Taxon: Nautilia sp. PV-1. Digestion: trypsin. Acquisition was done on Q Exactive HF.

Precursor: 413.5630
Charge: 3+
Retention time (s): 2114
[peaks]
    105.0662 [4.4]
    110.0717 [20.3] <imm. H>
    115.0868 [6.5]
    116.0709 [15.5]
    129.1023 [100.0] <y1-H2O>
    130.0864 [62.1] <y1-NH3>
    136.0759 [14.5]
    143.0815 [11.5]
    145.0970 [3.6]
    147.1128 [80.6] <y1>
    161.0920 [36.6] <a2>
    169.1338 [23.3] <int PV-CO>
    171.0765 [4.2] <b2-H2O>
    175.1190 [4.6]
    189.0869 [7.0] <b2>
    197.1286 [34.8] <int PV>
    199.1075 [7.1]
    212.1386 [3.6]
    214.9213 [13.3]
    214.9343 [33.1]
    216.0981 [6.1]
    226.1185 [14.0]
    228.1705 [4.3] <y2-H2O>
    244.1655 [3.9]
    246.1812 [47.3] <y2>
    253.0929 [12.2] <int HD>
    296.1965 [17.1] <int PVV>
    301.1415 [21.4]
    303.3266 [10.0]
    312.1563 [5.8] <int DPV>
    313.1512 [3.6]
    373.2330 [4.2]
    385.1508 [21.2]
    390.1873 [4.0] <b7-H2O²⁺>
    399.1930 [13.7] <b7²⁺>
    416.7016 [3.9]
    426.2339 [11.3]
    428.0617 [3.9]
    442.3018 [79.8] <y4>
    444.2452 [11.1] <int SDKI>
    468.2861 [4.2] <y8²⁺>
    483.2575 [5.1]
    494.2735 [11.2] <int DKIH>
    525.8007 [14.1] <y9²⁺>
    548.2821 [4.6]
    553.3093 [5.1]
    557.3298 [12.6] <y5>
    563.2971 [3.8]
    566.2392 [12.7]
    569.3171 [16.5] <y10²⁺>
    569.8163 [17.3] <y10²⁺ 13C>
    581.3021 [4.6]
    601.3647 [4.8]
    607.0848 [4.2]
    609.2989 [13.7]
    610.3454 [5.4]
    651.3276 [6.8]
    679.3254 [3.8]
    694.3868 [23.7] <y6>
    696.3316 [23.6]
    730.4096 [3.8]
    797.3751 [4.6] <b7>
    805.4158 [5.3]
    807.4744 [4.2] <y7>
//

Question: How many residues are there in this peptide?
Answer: A total of 11 residues.

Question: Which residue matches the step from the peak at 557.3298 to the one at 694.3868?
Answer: That is a gap of 137.0570, so it matches histidine (H) (residue mass 137.0589).

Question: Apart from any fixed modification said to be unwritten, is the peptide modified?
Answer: No, none to report.

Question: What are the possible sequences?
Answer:
#1 TSDKIHDPVVK [very strong]

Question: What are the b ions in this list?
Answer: b2 and b7.